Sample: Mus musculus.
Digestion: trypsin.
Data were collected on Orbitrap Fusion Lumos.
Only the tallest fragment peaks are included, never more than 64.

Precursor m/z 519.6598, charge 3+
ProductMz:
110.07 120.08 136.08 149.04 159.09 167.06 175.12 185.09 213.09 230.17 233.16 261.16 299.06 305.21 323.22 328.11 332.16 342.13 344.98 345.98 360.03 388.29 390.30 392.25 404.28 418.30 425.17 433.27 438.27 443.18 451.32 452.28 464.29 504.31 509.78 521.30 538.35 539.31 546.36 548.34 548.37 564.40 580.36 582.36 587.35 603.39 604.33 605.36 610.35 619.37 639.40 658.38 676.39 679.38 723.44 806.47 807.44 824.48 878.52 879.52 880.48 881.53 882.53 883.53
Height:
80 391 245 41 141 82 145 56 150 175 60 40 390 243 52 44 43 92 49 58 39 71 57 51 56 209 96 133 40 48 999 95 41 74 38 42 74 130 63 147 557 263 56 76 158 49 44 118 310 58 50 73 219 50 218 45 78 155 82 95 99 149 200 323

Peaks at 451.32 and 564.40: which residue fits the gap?
Observed difference: 113.08. Matching residue: leucine or isoleucine (L/I). Residue mass: 113.08.

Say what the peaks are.
451.32 y1 +K(+304.21), 564.40 y2 +L, 433.27 b1 +(+304.21)-Q, 504.31 b2 +A, 605.36 b3 +T, 676.39 b4 +A, 880.48 b6 +FG, 587.35 b3-H2O, 658.38 b4-H2O, 120.08 Imm-F, 305.21 intact tag

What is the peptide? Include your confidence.
(+304.21)-QATAFGLLK(+304.21)
Posterior probability: 99%

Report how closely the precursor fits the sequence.
Using the theoretical m/z of 519.6600, one obtains an error of -0.5 ppm.

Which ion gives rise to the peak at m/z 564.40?
Identity of m/z 564.40: y2 - the last 2 residues (LK), charge 1+.

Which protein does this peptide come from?
Small subunit processome component 20 homolog (Utp20, Q5XG71), residues 2221 to 2229.